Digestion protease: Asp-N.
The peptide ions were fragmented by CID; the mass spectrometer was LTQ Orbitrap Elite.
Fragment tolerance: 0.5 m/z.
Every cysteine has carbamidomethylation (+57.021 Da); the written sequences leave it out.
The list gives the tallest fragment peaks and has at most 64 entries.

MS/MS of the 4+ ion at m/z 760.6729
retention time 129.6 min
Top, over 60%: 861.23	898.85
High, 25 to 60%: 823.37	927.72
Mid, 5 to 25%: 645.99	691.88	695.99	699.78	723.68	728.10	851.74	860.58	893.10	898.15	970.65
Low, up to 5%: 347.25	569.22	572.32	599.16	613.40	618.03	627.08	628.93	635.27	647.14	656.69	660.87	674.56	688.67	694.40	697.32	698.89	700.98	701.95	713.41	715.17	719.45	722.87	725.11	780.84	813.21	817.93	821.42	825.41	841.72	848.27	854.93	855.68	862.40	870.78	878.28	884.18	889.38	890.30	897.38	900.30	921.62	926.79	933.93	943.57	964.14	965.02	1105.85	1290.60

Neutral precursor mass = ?
The m/z less the proton mass (1.00728), all multiplied by 4, is 3038.662 Da.

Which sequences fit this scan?
1. DDQRKALQGKDAVLTTLNELKELLSQI | firm, 99%

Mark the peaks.
347.25 → y3
695.99 → y19^3+
697.32 → b6-NH3
713.41 → b13^2+
823.37 → b22^3+
861.23 → b23^3+
893.10 → y16^2+
898.85 → b24^3+
927.72 → b17^2+ or b25^3+
943.57 → y8
970.65 → b26^3+
1105.85 → b20^2+

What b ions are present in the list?
b13, b20, b22, b23, b24 and b26.